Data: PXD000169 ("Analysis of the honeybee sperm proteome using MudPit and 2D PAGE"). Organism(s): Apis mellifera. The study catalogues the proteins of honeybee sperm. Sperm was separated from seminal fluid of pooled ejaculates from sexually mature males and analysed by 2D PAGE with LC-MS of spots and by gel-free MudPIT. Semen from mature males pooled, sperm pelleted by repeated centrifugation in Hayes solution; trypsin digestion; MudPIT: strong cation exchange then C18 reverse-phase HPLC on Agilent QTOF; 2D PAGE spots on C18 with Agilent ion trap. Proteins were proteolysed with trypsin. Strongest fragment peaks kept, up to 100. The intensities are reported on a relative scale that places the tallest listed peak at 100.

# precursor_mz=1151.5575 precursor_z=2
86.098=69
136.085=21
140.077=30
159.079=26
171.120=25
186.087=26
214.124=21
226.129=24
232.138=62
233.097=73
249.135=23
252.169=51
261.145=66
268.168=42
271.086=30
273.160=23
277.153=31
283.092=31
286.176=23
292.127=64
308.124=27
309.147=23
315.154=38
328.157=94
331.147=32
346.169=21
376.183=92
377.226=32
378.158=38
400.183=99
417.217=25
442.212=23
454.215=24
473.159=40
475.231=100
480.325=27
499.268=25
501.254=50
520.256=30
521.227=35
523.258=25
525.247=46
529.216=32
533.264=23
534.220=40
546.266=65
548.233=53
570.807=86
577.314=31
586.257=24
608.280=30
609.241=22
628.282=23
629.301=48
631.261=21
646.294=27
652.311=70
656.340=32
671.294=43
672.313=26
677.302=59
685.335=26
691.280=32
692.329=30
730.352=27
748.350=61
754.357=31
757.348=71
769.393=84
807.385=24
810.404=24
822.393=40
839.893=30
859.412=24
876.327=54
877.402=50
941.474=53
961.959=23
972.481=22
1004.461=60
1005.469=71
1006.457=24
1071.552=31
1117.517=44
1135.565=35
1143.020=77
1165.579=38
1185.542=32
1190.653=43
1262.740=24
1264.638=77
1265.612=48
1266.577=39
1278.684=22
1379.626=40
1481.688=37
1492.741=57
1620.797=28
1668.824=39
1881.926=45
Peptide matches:
* LYSGFGGQLDFIQGAAMAQDGR: fairly confident, 90%
Monoisotopic mass: 2301.0848 Da
Precursor mass error: +6.8 ppm
Matched intensity: 34%
Bonds covered: 13 of 21
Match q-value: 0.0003
Organism: Apis mellifera
Assigned peaks:
* 232.138 = y2
* 475.231 = y4
* 546.266 = y5
* 677.302 = y6
* 748.350 = y7
* 1004.461 = y10
* 1117.517 = y11
* 1264.638 = y12
* 1379.626 = y13
* 1492.741 = y14
* 1620.797 = y15
* 1881.926 = y18
* 941.474 = y18^2
* 277.153 = b2
* 810.404 = b8
* 1185.542 = b11
* 529.216 = y5-17
* 730.352 = y7-18
* 859.412 = y17-17^2
* 346.169 = b3-18
* 1143.020 = parent-17^2
* 292.127 = internal SGF
* 308.124 = internal YSG
* 331.147 = internal MAQ
* 376.183 = internal LDF
* 86.098 = imm. L/I
* 1005.469 = y10 iso1
* 1006.457 = y10 iso2